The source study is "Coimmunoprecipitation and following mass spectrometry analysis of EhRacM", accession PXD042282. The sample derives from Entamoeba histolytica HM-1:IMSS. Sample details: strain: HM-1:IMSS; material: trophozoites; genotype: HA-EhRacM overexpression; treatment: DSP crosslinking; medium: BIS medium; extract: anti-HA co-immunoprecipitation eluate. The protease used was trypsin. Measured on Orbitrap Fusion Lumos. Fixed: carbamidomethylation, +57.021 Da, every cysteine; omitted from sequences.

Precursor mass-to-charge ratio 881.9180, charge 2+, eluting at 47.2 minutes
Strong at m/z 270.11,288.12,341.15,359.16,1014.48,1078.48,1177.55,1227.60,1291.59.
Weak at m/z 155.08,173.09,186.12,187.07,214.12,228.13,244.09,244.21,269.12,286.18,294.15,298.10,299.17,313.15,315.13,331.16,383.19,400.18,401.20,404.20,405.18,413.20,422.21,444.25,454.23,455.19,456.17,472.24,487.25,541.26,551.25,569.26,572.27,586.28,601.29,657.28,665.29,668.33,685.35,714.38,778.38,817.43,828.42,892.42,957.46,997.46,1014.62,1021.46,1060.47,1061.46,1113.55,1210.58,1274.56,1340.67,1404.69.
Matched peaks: y2 +M(ox)K = 294.15, y3 +Q = 422.21, y4 +E = 551.25, y5 +N = 665.29, y6 +L = 778.38, y7 +N = 892.42, y8 +E = 1021.46, y9 +G = 1078.48, y10 +V = 1177.55, y11 +N = 1291.59, y12 +I = 1404.69, b2 +AD = 187.07, b3 +T = 288.12, b4 +A = 359.16, b5 +I = 472.24, b6 +N = 586.28, b7 +V = 685.35, y3-H2O = 404.20, y3-NH3 = 405.18, y4-CH4SO = 487.25, y5-CH4SO = 601.29, y6-CH4SO = 714.38, y7-CH4SO = 828.42, y8-CH4SO = 957.46, y9-CH4SO = 1014.48, y9-H2O = 1060.47, y9-NH3 = 1061.46, y10-CH4SO = 1113.55, y11-CH4SO = 1227.60, y11-NH3 = 1274.56, y12-CH4SO = 1340.67, b3-H2O = 270.11, b4-H2O = 341.15, b5-H2O = 454.23, b6-NH3 = 569.26, b7-NH3 = 668.33, a4 = 331.16, a5 = 444.25, int. TA-H2O = 155.08, int. TA = 173.09, int. NV-CO = 186.12, int. NV = 214.12, int. IN = 228.13, int. EN = 244.09, int. TAI = 286.18, int. AIN = 299.17, int. NVGE = 400.18, int. DTAI = 401.20
Peptide: ADTAINVGENLNEQM(ox)K
P(correct): 0.99
Precursor error: +0.6 ppm
Share of listed intensity explained: 91%
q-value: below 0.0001
Species: Entamoeba histolytica
Observed mass: 1761.821 Da
Residues whose order the peaks leave open: A1-D2, M15-K16